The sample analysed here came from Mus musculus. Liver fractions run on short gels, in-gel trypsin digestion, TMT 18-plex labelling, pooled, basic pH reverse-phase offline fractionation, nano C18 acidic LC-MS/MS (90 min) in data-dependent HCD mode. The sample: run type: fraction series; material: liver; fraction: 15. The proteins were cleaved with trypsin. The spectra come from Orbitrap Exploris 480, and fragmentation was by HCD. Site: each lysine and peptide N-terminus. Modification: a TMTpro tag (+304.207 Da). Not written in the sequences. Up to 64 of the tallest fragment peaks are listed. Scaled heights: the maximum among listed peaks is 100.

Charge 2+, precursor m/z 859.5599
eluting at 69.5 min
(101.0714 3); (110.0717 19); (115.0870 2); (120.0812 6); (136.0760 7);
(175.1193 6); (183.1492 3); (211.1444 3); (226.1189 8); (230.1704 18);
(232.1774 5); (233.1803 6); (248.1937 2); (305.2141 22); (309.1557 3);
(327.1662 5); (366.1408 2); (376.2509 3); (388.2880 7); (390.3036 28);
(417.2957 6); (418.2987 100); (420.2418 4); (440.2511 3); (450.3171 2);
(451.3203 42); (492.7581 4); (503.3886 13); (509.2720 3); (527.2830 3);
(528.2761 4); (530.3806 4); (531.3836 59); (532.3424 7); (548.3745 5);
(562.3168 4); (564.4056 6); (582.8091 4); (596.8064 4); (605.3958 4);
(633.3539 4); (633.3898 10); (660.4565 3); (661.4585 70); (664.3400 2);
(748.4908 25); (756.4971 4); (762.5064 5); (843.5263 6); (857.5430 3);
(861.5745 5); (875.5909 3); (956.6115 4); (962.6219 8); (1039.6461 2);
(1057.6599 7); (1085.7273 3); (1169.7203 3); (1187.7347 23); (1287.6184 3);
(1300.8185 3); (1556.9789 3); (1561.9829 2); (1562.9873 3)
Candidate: INTPLLTPLK
Probability: 99%
Not ruled out: none
Molecular formula: C68[13C]14H142N14[15N]4O20 | Mass error: +3.1 ppm | Explained intensity: 51% | Backbone bonds with an ion: 8 of 9 | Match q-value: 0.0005 | Source protein: Ubiquitin carboxyl-terminal hydrolase 1 (Usp1, Q8BJQ2) | Protein's organism: Mus musculus | Neutral mass: 1717.105 Da
Marked peaks:
| m/z | ion |
|---|---|
| 418.2987 | b1 |
| 661.4585 | y3 |
| 451.3203 | y1 |
| 390.3036 | a1 |
| 305.2141 | tag ion |
| 633.3898 | b3 |
| 1057.6599 | b7 |
| 532.3424 | b2 |
| 564.4056 | y2 |
| 843.5263 | b5 |
| 762.5064 | y4 |
| 956.6115 | b6 |
| 605.3958 | a3 |
| 875.5909 | y5 |
| 1300.8185 | y9 |
| 211.1444 | internal PL |
| 183.1492 | internal PL-CO |
| 1085.7273 | y7 |
| 1039.6461 | b7-H2O |